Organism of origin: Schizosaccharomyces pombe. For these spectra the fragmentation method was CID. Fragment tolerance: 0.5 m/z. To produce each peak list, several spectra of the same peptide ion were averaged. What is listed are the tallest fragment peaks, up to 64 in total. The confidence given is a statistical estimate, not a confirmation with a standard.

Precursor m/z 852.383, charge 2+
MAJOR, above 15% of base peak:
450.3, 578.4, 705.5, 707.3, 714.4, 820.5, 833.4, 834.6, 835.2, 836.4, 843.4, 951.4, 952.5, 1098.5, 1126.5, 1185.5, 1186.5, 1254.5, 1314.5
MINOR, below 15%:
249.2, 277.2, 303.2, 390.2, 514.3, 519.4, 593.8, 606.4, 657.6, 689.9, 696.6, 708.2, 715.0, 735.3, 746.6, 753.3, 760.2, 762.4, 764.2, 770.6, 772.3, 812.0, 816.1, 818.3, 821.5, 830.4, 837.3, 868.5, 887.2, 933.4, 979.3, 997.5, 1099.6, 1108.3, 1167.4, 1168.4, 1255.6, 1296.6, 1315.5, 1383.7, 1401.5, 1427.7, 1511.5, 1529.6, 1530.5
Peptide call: YLLESFDEEQM[Oxidation]QR
P(correct): 99%
Modifications: oxidation on M11 | Molecular formula: C73H110N18O27S | Calculated monoisotopic mass: 1702.7509 Da | Share of listed intensity explained: 71% | Backbone bonds with an ion: 11 of 12 | Species: Schizosaccharomyces pombe | Residues the ladder does not order: Y1-L2
Peak identities: a2 at 249.2, b2 at 277.2, y2 at 303.2, b3 at 390.2, y3 at 450.3, b4 at 519.4, y4 at 578.4, b5 at 606.4, y11-H2O^2+ at 705.5, y5 at 707.3, y5 isotope at 708.2, y11^2+ at 714.4, b6-H2O at 735.3, b6 at 753.3, y6 at 836.4, y6 isotope at 837.3, precursor-H2O^2+ at 843.4, b7 at 868.5, y7-H2O at 933.4, y7 at 951.4, y7 isotope at 952.5, b8 at 997.5, y8 at 1098.5, y8 isotope at 1099.6, b9 at 1126.5, y9 at 1185.5, y9 isotope at 1186.5, b10 at 1254.5, b10 isotope at 1255.6, y10 at 1314.5, y10 isotope at 1315.5, b11 at 1401.5, y11 at 1427.7, b12 at 1529.6, b12 isotope at 1530.5